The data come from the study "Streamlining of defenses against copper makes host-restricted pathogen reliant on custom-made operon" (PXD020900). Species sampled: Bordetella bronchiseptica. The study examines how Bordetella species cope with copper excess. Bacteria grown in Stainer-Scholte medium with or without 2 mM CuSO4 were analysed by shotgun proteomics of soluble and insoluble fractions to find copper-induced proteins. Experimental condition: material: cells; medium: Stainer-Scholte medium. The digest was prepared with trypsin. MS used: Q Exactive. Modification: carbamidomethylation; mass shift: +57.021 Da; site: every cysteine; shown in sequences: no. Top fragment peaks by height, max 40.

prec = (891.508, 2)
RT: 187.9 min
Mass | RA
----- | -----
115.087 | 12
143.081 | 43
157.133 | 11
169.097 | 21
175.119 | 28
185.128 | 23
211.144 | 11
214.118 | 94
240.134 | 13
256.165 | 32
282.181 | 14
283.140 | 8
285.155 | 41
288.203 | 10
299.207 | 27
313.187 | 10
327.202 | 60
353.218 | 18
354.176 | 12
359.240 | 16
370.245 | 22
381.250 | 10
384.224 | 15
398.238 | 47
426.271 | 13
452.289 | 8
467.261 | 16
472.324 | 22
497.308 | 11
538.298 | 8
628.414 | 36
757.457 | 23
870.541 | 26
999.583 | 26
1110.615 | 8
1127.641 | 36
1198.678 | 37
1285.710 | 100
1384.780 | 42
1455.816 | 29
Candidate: AAALAVSAQEIEGVLALR
Confidence: very high, 99%
Molecular formula: C78H136N22O25; Calculated monoisotopic mass: 1781.0047 Da; Share of listed intensity explained: 79%; Bonds covered: 15 of 17; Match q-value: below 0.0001; Order taken from the database: G13-V14
Ions assigned: [(115.087, "a2"), (143.081, "b2"), (157.133, "internal-AL-CO"), (175.119, "y1"), (185.128, "internal-AL"), (214.118, "b3"), (256.165, "internal-AAL"), (288.203, "y2"), (299.207, "a4"), (327.202, "b4"), (359.240, "y3"), (370.245, "a5"), (398.238, "b5"), (472.324, "y4"), (497.308, "b6"), (628.414, "y6"), (757.457, "y7"), (870.541, "y8"), (999.583, "y9"), (1110.615, "y10-NH3"), (1127.641, "y10"), (1198.678, "y11"), (1285.710, "y12"), (1384.780, "y13"), (1455.816, "y14")]